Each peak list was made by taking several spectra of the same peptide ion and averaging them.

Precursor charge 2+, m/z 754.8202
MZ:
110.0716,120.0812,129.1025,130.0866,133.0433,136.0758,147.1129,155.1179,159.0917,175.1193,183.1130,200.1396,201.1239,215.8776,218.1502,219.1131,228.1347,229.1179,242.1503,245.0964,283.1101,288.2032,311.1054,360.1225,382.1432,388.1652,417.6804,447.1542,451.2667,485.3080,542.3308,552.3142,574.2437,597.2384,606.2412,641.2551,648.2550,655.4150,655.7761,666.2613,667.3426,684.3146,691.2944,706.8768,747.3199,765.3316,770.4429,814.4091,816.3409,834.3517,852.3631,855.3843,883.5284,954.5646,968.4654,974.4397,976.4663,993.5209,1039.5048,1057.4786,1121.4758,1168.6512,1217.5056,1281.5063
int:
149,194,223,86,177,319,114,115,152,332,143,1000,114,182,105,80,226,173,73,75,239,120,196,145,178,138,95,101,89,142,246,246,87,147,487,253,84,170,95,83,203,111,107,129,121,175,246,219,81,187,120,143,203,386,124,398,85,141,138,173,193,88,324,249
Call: NIC[Carbamidomethyl]M[Oxidation]C[Carbamidomethyl]FDTYLR
ID confidence: 99%
Modified residues: carbamidomethylation on C3, oxidation on M4 and carbamidomethylation on C5 | Intensity explained: 41% | Source protein: Oxygen-independent coproporphyrinogen III oxidase (hemN, P32131) | Protein's organism: Escherichia coli
Ions assigned: 175.1193 is y1 +R; 288.2032 is y2 +L; 451.2667 is y3 +Y; 552.3142 is y4 +T; 667.3426 is y5 +D; 814.4091 is y6 +F; 974.4397 is y7 +C[Carbamidomethyl]; 1121.4758 is y8 +M[Oxidation]; 1281.5063 is y9 +C[Carbamidomethyl]; 641.2551 is y9^2+; 228.1347 is b2 +NI; 388.1652 is b3 +C[Carbamidomethyl]; 1057.4786 is y8-CH4SO; 1217.5056 is y9-CH4SO; 200.1396 is a2; 120.0812 is imm. F; 133.0433 is imm. C(cam); 136.0758 is imm. Y

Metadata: The analysed material came from Escherichia coli. Fragmented using HCD.